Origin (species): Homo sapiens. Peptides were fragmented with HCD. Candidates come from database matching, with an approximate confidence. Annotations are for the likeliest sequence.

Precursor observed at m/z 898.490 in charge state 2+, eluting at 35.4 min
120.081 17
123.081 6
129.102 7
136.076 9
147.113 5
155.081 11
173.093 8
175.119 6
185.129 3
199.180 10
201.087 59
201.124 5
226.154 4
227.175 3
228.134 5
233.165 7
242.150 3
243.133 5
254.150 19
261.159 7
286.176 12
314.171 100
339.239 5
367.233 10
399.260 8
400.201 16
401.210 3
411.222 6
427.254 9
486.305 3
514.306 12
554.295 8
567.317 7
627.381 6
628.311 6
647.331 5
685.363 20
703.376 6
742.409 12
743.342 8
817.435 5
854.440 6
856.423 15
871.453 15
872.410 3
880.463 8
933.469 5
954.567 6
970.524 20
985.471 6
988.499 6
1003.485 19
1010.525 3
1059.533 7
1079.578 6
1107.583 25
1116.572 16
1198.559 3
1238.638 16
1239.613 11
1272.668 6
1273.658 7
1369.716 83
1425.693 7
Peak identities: 400.201 y3, 628.311 y5, 743.342 y6, 856.423 y7, 1003.485 y8, 1116.572 y9, 1272.668 y11, 1369.716 y12, 685.363 y12(2+), 201.087 b2, 314.171 b3, 427.254 b4, 985.471 y8-18, 173.093 a2, 286.176 a3, 399.260 a4, 155.081 int PG, 199.180 int II-28, 227.175 int II, 233.165 int LF-28, 243.133 int EI, 254.150 int PGV, 261.159 int LF, 367.233 int IPGV, 120.081 immonium F
Candidates:
- AEIIPGVLFIDEVHML: 0.99
Modified residues: none
Chemical formula: C84H134N18O23S
Monoisotopic mass: 1794.9590 Da
Matched intensity: 63%
From protein: RuvB-like 2 (RUVBL2, Q9Y230)
Residues: 289-304
Observed mass: 1794.965 Da